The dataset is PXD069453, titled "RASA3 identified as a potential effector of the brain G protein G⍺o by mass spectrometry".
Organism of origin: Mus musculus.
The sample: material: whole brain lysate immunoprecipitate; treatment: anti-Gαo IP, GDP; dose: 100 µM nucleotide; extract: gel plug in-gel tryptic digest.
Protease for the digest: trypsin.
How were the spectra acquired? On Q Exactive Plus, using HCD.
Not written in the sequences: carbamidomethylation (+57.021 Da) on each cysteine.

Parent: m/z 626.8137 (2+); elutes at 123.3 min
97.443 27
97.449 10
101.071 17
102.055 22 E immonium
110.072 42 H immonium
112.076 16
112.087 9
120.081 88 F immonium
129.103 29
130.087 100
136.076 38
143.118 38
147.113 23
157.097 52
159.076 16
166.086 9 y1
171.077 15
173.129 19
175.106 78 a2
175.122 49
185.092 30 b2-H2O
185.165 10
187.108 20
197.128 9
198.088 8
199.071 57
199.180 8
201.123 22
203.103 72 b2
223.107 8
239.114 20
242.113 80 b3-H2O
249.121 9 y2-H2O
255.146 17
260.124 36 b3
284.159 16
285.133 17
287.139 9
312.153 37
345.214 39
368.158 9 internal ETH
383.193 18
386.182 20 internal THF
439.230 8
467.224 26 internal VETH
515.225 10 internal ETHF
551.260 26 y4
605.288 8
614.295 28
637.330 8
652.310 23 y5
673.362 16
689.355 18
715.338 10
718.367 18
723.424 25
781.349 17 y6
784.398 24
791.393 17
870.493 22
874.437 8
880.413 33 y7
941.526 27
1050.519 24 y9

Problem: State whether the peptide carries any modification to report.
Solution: No.

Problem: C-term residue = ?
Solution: Residue: phenylalanine (F).

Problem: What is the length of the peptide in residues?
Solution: 11 residues long.

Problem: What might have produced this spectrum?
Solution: {"TTGIVETHFTF": 0.99}

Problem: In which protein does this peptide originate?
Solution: Guanine nucleotide-binding protein G(i) subunit alpha-3 (Gnai3, Q9DC51), residues 181 to 191 (shared; other genes: 3).

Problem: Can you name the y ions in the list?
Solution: y1, y4, y5, y6, y7 and y9.